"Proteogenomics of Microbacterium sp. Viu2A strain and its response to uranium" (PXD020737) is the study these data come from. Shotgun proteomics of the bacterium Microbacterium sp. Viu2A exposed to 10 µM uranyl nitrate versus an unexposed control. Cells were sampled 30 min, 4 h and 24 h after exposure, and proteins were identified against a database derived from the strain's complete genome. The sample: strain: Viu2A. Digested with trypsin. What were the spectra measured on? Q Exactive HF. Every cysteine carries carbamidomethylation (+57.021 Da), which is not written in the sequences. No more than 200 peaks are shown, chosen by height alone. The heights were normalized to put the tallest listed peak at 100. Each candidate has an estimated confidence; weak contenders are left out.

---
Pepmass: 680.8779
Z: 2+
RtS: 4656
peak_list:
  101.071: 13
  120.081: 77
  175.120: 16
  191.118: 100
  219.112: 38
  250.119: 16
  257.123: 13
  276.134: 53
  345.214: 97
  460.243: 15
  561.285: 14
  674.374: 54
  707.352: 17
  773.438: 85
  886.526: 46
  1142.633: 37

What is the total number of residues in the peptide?
It has 13 residues.

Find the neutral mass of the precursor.
(m/z − 1.00728) × 2 = 1359.741 Da.

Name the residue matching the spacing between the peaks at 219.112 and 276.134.
The residue mass of glycine (G) is 57.021, which matches the gap of 57.022.

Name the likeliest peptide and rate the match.
1) AFGAQIVLTDPTK | 99%

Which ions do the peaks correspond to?
101.07 (imm Q), 120.08 (imm F), 191.12 (a2), 219.11 (b2), 257.12 (internal GAQ), 276.13 (b3), 345.21 (y3), 460.24 (y4), 561.29 (y5), 674.37 (y6), 773.44 (y7), 886.53 (y8), 1142.63 (y11)